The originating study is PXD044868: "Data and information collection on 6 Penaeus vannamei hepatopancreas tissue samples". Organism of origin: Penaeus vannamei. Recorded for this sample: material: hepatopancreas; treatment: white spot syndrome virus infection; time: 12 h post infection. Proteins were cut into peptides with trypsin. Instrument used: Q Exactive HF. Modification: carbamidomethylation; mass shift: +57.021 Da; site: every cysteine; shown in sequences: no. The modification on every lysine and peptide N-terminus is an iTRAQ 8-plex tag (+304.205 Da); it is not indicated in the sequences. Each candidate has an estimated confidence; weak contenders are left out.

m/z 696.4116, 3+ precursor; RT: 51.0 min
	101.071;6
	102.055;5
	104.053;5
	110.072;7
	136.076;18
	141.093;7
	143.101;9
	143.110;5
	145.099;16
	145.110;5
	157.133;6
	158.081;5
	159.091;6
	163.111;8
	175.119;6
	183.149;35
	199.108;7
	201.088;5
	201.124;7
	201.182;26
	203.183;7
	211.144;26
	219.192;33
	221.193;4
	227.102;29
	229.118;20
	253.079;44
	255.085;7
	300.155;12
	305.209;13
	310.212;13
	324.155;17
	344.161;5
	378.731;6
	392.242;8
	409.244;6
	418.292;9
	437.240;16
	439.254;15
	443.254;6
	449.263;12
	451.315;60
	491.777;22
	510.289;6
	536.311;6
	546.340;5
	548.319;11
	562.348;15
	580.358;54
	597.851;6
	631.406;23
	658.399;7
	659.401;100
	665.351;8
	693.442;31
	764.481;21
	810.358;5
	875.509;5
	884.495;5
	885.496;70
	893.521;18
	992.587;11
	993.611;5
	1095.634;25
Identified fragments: {"imm E": 102.055, "int. PI-CO": 183.149, "int. PE-CO": 199.108, "int. EA": 201.088, "int. VE-CO": 201.124, "int. PI": 211.144, "int. PE": 227.102, "int. VE": 229.118, "int. VEA": 300.155, "cleaved tag": 305.209, "int. PIV": 310.212, "int. PEP": 324.155, "b1": 392.242, "int. PIPE": 437.240, "int. EPIV": 439.254, "b2": 449.263, "y1": 451.315, "int. PIVEA": 510.289, "y2-H2O": 562.348, "y2": 580.358, "a4": 631.406, "b4": 659.401, "int. PEPIVE": 665.351, "y3": 693.442, "y4": 764.481, "y5-H2O": 875.509, "b6": 885.496, "y5": 893.521, "y6": 992.587, "b8": 1095.634}
Best candidate: SGPIPEPIVEAIEK
Certainty: very strong
Modifications: only the fixed ones | Formula: C81[13C]14H159N21[15N]2O28 | Calculated monoisotopic mass: 2086.2135 Da | Precursor error: -0.3 ppm | Backbone bonds with an ion: 10 of 13 | Protein match: aconitate hydratase (C7M84_008643, A0A3R7P1M2) | Protein positions: 672-685 | Measured neutral mass: 2086.213 Da